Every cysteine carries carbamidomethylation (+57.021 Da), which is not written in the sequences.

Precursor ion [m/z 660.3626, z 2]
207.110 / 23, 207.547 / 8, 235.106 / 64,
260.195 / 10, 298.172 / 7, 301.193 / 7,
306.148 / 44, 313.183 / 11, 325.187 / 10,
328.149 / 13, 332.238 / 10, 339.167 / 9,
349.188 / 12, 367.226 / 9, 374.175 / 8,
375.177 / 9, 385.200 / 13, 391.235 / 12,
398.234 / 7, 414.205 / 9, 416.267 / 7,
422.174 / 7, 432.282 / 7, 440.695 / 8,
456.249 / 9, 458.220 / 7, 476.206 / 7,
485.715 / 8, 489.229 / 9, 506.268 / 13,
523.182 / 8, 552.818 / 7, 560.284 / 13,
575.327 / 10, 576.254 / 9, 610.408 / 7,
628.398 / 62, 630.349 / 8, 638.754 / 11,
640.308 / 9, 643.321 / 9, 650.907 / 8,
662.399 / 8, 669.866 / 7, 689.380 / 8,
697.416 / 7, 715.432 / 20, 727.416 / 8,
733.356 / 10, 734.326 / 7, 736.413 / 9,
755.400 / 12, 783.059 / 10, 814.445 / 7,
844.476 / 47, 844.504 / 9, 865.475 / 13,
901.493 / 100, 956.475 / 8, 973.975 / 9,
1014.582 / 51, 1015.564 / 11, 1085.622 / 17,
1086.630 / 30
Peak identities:
- y2+, 260.195
- y4+, 432.282
- y6+, 628.398
- y7+, 715.432
- y8+, 844.476
- y9+, 901.493
- y10+, 1014.582
- y11+, 1085.622
- b2+, 235.106
- b3+, 306.148
- y7-H2O+, 697.416
- a2+, 207.110
Possible identities: {"AYALGESPVTAIK": "almost certain, 99%"}
Modifications: none
Precursor mass error: -2.0 ppm
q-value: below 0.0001
Protein's organism: Caulobacter vibrioides

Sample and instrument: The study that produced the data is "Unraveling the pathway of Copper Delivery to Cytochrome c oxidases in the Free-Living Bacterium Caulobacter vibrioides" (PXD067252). Organism(s): Caulobacter vibrioides NA1000. The digest was prepared with trypsin. Instrument for these spectra: timsTOF Pro.